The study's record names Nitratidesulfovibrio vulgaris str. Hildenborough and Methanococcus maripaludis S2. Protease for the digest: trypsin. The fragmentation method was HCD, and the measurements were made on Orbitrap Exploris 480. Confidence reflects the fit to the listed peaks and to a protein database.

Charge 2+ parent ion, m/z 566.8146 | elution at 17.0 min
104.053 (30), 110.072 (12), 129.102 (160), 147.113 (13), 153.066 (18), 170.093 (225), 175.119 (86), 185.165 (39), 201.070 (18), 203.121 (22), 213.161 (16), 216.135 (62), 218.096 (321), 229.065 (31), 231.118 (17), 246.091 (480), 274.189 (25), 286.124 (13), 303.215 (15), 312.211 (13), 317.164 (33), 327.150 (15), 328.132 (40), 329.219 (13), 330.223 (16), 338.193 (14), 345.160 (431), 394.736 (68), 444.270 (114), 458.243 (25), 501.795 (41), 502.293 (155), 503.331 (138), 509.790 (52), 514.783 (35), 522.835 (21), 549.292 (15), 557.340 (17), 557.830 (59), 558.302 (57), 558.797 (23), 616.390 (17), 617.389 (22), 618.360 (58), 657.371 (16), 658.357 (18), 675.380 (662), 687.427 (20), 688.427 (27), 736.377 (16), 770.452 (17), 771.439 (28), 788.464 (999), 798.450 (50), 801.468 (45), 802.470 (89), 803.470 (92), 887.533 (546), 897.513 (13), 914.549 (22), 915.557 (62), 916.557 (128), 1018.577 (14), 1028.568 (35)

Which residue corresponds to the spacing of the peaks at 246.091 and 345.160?
The match is valine (V): gap 99.069, residue mass 99.068.

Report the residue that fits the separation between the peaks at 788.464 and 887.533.
Gap: 99.069 | Match: valine (V) | Residue mass: 99.068

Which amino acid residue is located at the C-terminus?
Arginine (R)

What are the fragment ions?
immonium M (104.053), y1 (175.119), int(VI-CO) (185.165), int(MV-CO) (203.121), int(VI) (213.161), a2 (218.096), b2-NH3 (229.065), int(MV) (231.118), b2 (246.091), y2 (303.215), a3 (317.164), b3-H2O (327.150), b3-NH3 (328.132), int(SLK) (329.219), y6²⁺ (338.193), b3 (345.160), y7²⁺ (394.736), y8²⁺ (444.270), b4 (458.243), y4 (503.331), y9²⁺ (509.790), p-NH3²⁺ (558.302), y5 (618.360), y6-H2O (657.371), y6-NH3 (658.357), y6 (675.380), y7-H2O (770.452), y7-NH3 (771.439), y7 (788.464), y8 (887.533), y9 (1018.577)

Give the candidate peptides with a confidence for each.
NMVIGDSLKR [very high, 99%]